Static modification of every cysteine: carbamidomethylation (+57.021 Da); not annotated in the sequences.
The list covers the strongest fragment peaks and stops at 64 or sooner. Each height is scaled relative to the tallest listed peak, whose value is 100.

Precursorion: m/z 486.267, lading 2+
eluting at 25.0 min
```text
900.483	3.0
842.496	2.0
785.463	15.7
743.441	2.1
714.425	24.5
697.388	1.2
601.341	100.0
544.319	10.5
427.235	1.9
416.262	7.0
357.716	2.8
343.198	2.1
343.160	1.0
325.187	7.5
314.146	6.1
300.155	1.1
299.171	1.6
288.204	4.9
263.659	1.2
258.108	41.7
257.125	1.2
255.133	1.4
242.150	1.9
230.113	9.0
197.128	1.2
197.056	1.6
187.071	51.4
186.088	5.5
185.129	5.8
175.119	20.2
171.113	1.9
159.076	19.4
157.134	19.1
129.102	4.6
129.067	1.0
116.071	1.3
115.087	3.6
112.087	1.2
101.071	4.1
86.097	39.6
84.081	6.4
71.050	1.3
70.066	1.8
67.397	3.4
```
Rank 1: ADALGQQLR (0.99)
PTMs: none
Theoretical neutral mass: 970.5196 Da
Matched intensity: 90%
Observed mass: 970.519 Da
Order not fixed by the main ion series: none
Fragment matches:
mz,ion
175.12,y1 +R
288.20,y2 +L
416.26,y3 +Q
544.32,y4 +Q
601.34,y5 +G
714.43,y6 +L
357.72,y6++
785.46,y7 +A
900.48,y8 +D
187.07,b2 +AD
258.11,b3 +A
159.08,a2
230.11,a3
157.13,int AL-CO
171.11,int LG
185.13,int AL
186.09,int GQ
242.15,int QL
257.13,int QQ
299.17,int LGQ
300.16,int DAL
314.15,int GQQ
86.10,imm. L/I
101.07,imm. Q
112.09,imm. R-NH3

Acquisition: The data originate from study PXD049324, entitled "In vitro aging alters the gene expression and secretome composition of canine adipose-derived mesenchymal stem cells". The specimen is from Canis lupus familiaris. The sample: strain: adipose-derived mesenchymal stem cells; material: secretome (conditioned culture medium); health: healthy donor; medium: serum-free DMEM low glucose, 48 h; extract: TCA/deoxycholate protein precipitation, trypsin digest. Digestion: trypsin. The instrument was Q Exactive Plus.